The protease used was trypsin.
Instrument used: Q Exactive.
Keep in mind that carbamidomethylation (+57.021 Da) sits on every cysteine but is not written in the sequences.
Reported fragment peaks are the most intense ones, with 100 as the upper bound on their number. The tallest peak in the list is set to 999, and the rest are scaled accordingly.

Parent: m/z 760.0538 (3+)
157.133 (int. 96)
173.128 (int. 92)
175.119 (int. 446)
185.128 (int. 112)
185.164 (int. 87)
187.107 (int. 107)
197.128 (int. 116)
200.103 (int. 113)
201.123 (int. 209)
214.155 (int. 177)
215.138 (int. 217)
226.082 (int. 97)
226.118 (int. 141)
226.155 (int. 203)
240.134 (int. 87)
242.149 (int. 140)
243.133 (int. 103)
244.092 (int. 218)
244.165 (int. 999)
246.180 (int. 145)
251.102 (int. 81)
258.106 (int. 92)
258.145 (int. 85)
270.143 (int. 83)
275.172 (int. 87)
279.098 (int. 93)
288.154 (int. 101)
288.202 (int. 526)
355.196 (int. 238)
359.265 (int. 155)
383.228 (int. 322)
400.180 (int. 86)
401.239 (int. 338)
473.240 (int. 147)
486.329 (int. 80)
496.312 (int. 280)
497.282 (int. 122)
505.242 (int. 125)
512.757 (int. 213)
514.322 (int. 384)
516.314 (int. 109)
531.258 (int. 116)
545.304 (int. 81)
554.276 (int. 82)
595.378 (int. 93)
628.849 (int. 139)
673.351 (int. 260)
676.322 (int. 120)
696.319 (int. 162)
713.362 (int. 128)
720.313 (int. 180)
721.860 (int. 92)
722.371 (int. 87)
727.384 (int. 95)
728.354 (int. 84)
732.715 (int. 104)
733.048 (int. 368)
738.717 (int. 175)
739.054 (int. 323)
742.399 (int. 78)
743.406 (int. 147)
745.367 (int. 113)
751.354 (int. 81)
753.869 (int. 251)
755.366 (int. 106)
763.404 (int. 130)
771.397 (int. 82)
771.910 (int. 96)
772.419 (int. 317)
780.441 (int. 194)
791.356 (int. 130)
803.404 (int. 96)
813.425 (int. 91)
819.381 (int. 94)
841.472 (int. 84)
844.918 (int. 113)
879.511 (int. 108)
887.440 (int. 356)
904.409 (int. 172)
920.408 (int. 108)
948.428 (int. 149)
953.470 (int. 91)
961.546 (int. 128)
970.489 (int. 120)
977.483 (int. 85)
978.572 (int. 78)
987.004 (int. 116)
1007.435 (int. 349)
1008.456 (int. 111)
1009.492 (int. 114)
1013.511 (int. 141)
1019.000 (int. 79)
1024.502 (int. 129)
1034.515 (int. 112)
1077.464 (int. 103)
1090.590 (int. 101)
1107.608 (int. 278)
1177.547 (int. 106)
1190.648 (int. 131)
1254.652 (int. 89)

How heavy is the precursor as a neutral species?
(m/z − 1.00728) × 3 = 2277.140 Da.

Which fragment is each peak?
y(2) = 244.165, y(3)++ = 187.107, y(6) = 673.351, y(7) = 772.419, y(8) = 887.440, y(9) = 1024.502, y(9)++ = 512.757, y(18)++ = 1019.000, b(2) = 242.149, b(7) = 780.441, b(8) = 879.511, b(9) = 978.572, b(10) = 1107.608, b(11) = 1254.652, b(13)++ = 753.869, b(14)++ = 803.404, b(17)++ = 953.470, y(2)-H2O = 226.155, y(3)-H2O = 355.196, y(18)-CH4SO++ = 987.004, b(7)-NH3 = 763.404, b(9)-NH3 = 961.546, b(10)-NH3 = 1090.590, b(10)-H2O++ = 545.304, b(11)-CH4SO = 1190.648, b(13)-NH3++ = 745.367, b(15)-H2O++ = 844.918, b(18)-NH3++ = 1009.492, a(2) = 214.155, p-CH4SO+++ = 738.717, p-CH4SO+++ isotope = 739.054

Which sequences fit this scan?
QLVARPDVVEM(ox)HDVTAQEPK
Certainty: 99%